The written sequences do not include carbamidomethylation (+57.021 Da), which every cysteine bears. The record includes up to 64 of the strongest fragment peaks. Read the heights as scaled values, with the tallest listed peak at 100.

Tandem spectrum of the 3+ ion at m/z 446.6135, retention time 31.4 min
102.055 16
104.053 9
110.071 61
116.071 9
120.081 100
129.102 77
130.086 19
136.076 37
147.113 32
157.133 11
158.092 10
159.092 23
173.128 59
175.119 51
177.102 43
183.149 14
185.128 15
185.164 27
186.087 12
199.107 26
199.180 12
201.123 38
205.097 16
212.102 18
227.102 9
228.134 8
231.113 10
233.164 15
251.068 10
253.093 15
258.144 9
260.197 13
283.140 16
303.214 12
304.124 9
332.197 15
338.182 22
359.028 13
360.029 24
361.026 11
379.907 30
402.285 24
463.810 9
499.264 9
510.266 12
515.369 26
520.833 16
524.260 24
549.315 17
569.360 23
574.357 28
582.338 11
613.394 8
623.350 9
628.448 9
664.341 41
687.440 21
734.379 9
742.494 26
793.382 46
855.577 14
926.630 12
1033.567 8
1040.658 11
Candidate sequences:
1) LSPNALNIIVKR: 99%
Modifications: none
Calculated mass: 1336.8191 Da
Intensity explained: 28%
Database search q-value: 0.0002
Residues whose order the peaks leave open: L1-S2
Fragment annotation: 173.128 (a2); 175.119 (y1); 201.123 (b2); 379.907 (y10³⁺); 742.494 (y6); 515.369 (y4); 402.285 (y3); 569.360 (y10²⁺); 520.833 (y9²⁺); 283.140 (PNA internal); 855.577 (y7); 510.266 (PNALN internal); 303.214 (y2); 1040.658 (y9); 158.092 (y1-NH3); 623.350 (PNALNI internal); 628.448 (y5); 463.810 (y8²⁺)

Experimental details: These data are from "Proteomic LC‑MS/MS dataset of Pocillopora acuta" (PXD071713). The sample was taken from Pocillopora acuta. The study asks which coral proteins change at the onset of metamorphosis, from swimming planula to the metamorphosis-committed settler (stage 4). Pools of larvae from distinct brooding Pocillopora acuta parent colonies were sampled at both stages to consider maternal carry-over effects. The digest was prepared with trypsin. Note that the data were acquired on Q Exactive HF with HCD fragmentation.